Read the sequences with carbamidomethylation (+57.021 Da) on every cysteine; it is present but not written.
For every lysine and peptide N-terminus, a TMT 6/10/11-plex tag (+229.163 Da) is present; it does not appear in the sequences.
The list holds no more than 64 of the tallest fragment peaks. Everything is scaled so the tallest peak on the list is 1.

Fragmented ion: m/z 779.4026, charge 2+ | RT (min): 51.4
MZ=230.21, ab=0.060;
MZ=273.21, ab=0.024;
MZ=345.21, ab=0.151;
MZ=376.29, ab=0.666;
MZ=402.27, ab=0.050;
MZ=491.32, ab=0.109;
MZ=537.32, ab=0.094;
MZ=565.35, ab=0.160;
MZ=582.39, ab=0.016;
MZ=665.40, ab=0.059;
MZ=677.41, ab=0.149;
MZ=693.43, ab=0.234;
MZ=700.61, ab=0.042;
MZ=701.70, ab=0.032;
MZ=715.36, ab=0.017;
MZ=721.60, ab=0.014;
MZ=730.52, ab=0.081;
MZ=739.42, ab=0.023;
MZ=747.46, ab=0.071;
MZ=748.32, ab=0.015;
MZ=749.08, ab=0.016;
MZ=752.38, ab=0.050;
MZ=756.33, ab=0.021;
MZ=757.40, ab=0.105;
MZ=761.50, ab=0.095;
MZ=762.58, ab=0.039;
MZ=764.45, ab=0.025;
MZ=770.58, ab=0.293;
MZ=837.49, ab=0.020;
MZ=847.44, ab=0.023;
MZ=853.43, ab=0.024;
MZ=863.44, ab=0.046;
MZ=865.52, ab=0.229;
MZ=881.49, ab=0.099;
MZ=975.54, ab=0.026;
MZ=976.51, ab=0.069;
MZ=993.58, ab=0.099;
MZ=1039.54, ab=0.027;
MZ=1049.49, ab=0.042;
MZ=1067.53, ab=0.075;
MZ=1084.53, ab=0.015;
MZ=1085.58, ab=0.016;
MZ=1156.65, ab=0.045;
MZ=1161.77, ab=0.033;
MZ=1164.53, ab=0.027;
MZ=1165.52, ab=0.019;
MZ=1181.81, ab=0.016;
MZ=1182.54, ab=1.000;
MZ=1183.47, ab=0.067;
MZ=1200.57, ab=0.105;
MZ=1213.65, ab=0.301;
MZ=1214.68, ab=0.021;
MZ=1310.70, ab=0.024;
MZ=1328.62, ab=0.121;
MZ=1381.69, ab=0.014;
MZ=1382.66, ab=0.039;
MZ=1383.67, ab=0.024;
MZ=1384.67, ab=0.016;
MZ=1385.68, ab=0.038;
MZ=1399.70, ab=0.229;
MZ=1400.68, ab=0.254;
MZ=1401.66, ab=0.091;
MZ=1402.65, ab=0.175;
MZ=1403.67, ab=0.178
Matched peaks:
1182.54 b8
376.29 y1
1213.65 y8
770.58 precursor-H2O^2
693.43 b4
865.52 y5
565.35 b3
345.21 b1
677.41 y3
491.32 y2
881.49 b6
993.58 y6
761.50 y4-NH3
537.32 a3
1067.53 b7
976.51 y6-NH3
1183.47 b8 iso1
665.40 a4
752.38 a5
402.27 b2
863.44 b6-H2O
1156.65 y7
1049.49 b7-H2O
762.58 y4-NH3 iso1
1039.54 a7
1164.53 b8-H2O
975.54 y6-H2O
853.43 a6
847.44 y5-H2O
1214.68 y8 iso1
Candidate sequences:
- DGYQSTWDK - near certain, 99%
Modified residues: only the fixed ones
Formula: C64[13C]8H106N14[15N]2O22
Precursor error: +1.9 ppm
Share of listed intensity explained: 69%
Backbone bonds with an ion: 7 of 8
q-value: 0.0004
Protein match: Microcephalin (MCPH1, Q8NEM0)
Organism: Homo sapiens
Stretches of unproven order: S5-T6

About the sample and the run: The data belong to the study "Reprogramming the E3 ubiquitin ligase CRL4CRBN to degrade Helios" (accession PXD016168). Sample origin: Homo sapiens. Sample details: run type: fraction series; strain: Jurkat; material: cells; health: T-cell acute lymphoblastic leukemia cell line; time: 4 hours; tmt channels: vehicle (DMSO) x3, ALV1 1 µM, ALV2 1 µM; fraction: 7. Proteolytic enzyme: trypsin. Instrument = Orbitrap Fusion Lumos; fragmentation = CID. Low-resolution MS/MS; allow 0.5 m/z on fragment masses.